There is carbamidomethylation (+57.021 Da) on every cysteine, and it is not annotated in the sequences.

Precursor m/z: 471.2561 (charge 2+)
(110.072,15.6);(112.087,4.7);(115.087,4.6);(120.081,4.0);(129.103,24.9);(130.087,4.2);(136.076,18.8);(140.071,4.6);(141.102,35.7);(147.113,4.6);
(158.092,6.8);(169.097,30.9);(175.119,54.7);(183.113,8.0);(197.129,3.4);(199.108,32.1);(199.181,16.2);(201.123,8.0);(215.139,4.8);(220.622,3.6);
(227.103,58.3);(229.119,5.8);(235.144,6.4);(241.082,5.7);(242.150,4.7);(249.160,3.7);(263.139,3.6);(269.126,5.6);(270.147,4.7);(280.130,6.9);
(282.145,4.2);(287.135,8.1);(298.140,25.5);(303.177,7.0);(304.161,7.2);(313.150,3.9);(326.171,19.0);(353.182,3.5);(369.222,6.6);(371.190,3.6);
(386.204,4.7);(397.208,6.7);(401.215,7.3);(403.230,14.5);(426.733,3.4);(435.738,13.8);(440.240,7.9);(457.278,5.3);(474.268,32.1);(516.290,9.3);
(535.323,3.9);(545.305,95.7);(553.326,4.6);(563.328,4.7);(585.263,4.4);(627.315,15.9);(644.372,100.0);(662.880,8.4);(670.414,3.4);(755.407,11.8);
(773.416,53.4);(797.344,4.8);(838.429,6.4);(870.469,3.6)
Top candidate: APEVAAVER [99%]
Modified residues: none
Chemical formula: C40H68N12O14
Monoisotopic mass: 940.4978 Da
Explained intensity: 72%
Stretches of unproven order: none
Identified fragments:
m/z 112.087: immonium R-NH3
m/z 141.102: a2
m/z 158.092: y1-NH3
m/z 169.097: b2
m/z 175.119: y1
m/z 199.108: int(PE-CO)
m/z 201.123: int(EV-CO)
m/z 227.103: int(PE)
m/z 229.119: int(EV)
m/z 242.150: int(VAA)
m/z 270.147: a3
m/z 280.130: b3-H2O
m/z 287.135: y2-NH3
m/z 298.140: b3
m/z 304.161: y2
m/z 326.171: int(PEV)
m/z 371.190: int(EVAA)
m/z 386.204: y3-NH3
m/z 397.208: b4
m/z 403.230: y3
m/z 426.733: y8-H2O++
m/z 435.738: y8++
m/z 474.268: y4
m/z 545.305: y5
m/z 644.372: y6
m/z 755.407: y7-H2O
m/z 773.416: y7
m/z 870.469: y8

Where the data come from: Species of origin: Homo sapiens. Peptide fragmentation: HCD.